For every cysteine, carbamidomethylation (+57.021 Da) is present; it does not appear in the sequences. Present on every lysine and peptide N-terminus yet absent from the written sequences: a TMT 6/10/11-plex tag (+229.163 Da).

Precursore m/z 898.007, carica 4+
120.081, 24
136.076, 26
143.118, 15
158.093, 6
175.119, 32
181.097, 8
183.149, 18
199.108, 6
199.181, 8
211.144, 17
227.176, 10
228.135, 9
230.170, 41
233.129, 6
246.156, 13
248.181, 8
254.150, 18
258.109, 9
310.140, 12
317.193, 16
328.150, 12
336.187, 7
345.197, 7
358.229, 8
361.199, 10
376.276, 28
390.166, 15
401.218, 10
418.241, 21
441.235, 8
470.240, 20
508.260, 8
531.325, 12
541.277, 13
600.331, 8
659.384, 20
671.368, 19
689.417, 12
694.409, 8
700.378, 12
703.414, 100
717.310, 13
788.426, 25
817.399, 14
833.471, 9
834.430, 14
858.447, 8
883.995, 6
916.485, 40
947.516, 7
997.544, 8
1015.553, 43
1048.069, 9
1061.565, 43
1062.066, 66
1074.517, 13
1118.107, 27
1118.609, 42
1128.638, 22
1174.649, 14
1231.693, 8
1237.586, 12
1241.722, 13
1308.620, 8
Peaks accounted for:
175.119	y1
246.156	y2
317.193	y3
418.241	y4
531.325	y5
659.384	y6
788.426	y7
916.485	y8
1015.553	y9
1128.638	y10
1241.722	y11
358.229	b1
600.331	b4
671.368	b5
834.430	b6
947.516	b7
703.414	b9^2
833.471	b11^2
1061.565	b15^2
1118.107	b16^2
1174.649	b17^2
158.093	y1-NH3
401.218	y4-NH3
997.544	y9-H2O
817.399	b6-NH3
694.409	b9-H2O^2
181.097	int(PT-H2O)
199.108	int(PT)
199.181	int(LL-CO)
227.176	int(LL)
228.135	int(VQ)
258.109	int(QE)
310.140	int(EPT-H2O)
328.150	int(EPT)
390.166	int(PYE)
441.235	int(PTEL)
717.310	int(PYEPTE)
136.076	immonium Y
230.170	whole tag
1062.066	b15^2+i
1118.609	b16^2+i
Peptide candidates:
1. QGANAYLTKPYEPTELLLLVQEQLTAAR [0.99]
Modifications: only the fixed ones; Monoisotopic mass: 3587.9969 Da; Share of listed intensity explained: 74%; Order not shown by the fragments: G2-N4, T8-K9, P10-Y11, E12-E15

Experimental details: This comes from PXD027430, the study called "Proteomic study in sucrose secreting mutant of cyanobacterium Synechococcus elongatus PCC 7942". Species sampled: Synechococcus elongatus PCC 7942 = FACHB-805. The sample: strain: PCC 7942. Peptides were produced with trypsin as the protease. Source instrument: Q Exactive HF.